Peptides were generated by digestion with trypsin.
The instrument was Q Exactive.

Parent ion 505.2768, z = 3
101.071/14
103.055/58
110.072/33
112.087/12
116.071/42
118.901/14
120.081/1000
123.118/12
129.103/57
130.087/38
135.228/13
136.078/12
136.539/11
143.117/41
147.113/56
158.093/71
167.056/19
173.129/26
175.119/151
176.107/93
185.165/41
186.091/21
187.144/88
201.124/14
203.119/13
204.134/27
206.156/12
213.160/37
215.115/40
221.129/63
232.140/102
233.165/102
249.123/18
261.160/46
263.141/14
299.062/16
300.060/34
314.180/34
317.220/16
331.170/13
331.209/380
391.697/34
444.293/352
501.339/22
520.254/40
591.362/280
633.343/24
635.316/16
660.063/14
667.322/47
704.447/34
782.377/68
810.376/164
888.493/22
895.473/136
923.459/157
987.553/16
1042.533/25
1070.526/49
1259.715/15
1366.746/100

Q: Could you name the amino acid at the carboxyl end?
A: Arginine [R].

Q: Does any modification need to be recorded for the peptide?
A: Yes. To be listed: methylation on E6.

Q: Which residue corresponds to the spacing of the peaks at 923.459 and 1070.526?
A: The spacing of 147.067 matches phenylalanine (F), whose residue mass is 147.068.

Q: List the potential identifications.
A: FTDRFE[Methyl]LFIVGR
Confidence: high
Alternatives: -

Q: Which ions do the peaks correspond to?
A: 175.119 y1, 232.140 y2, 331.209 y3, 444.293 y4, 591.362 y5, 704.447 y6, 1366.746 y11, 249.123 b2, 520.254 b4, 667.322 b5, 810.376 b6, 923.459 b7, 1070.526 b8, 158.093 y1-NH3, 215.115 y2-NH3, 314.180 y3-NH3, 221.129 a2, 782.377 a6, 895.473 a7, 1042.533 a8, 185.165 int. IV-CO, 213.160 int. IV, 233.165 int. LF-CO, 261.160 int. LF, 112.087 Imm-R-NH3, 120.081 Imm-F

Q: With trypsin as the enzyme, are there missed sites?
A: Yes: after R4 (1 in all).